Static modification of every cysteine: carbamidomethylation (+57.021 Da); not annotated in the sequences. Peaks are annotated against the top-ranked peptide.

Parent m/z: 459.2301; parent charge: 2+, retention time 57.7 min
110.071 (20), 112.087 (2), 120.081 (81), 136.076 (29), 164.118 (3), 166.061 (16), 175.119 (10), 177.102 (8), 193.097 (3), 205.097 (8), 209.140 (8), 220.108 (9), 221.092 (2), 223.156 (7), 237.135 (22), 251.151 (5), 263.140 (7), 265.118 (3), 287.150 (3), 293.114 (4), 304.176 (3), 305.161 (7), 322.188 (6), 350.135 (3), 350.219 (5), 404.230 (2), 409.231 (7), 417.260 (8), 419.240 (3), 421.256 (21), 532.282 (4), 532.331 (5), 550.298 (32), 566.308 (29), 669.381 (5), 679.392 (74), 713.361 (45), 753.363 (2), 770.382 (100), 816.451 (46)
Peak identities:
m/z 112.087: imm. R-NH3
m/z 120.081: imm. F
m/z 136.076: imm. Y
m/z 175.119: y1
m/z 177.102: a2
m/z 193.097: internal GY-CO
m/z 205.097: b2
m/z 221.092: internal GY
m/z 265.118: internal YE-CO
m/z 293.114: internal YE
m/z 304.176: y2-H2O
m/z 305.161: y2-NH3
m/z 322.188: y2
m/z 350.135: internal GYE
m/z 404.230: y3-NH3
m/z 421.256: y3
m/z 550.298: y4
m/z 713.361: y5
m/z 753.363: y6-NH3
m/z 770.382: y6
Candidate peptides:
1. FGYEVFR, probability 99%
Theoretical neutral mass: 916.4443 Da; Precursor mass error: +1.5 ppm; Share of listed intensity explained: 57%; Cleavages seen: 6 of 6; Observed mass: 916.446 Da; Order taken from the database: none

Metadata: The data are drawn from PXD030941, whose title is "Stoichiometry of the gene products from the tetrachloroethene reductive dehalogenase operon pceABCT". The digesting enzyme was trypsin. Data were collected on Orbitrap Exploris 480.